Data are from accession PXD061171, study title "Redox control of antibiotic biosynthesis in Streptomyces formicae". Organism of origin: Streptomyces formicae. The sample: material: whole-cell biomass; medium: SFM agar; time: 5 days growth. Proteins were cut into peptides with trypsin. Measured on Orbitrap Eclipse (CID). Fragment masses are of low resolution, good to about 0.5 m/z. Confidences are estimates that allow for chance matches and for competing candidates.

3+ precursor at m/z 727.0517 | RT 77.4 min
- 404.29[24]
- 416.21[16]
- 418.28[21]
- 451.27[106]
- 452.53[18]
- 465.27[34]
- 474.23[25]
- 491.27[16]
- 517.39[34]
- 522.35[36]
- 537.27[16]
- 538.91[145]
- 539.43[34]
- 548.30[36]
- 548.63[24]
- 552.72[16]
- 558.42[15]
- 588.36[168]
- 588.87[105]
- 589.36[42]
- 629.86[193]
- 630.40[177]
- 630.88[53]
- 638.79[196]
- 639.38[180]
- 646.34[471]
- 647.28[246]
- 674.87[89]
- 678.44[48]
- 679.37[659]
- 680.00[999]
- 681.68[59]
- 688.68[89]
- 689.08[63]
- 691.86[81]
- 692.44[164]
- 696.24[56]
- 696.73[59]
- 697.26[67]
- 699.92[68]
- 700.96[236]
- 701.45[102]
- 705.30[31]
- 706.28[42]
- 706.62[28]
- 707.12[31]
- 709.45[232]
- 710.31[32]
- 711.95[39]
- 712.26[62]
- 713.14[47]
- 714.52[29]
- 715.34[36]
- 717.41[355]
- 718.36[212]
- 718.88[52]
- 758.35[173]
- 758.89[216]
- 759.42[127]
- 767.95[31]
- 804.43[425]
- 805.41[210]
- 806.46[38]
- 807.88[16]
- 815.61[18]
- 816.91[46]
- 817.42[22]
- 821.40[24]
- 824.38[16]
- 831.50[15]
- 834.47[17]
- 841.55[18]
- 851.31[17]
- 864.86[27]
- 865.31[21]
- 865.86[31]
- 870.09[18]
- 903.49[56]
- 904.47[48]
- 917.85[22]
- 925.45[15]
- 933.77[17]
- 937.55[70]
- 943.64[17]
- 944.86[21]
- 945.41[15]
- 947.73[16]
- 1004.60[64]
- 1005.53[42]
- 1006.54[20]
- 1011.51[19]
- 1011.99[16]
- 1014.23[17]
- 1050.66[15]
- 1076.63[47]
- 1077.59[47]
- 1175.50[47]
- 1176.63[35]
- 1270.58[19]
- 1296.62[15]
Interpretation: (+304.21)-LVDDSLEVTVSAPTTDGR [very likely, 90%]
Theoretical neutral mass: 2178.1340 Da | Matched intensity: 44% | Cleavages seen: 8 of 17 | Neutral mass: 2178.133 Da
Peak labels: {"418.28": "b1", "517.39": "b2", "538.91": "b7(2+)", "588.36": "b8(2+)", "629.86": "b9-H2O(2+)", "638.79": "b9(2+)", "646.34": "y6", "647.28": "y6 13C", "679.37": "b10-H2O(2+)", "688.68": "b10(2+)", "717.41": "y7", "718.36": "y7 13C", "758.35": "b12-H2O(2+)", "804.43": "y8", "805.41": "y8 13C", "903.49": "y9", "1004.60": "y10", "1005.53": "y10 13C", "1076.63": "b7"}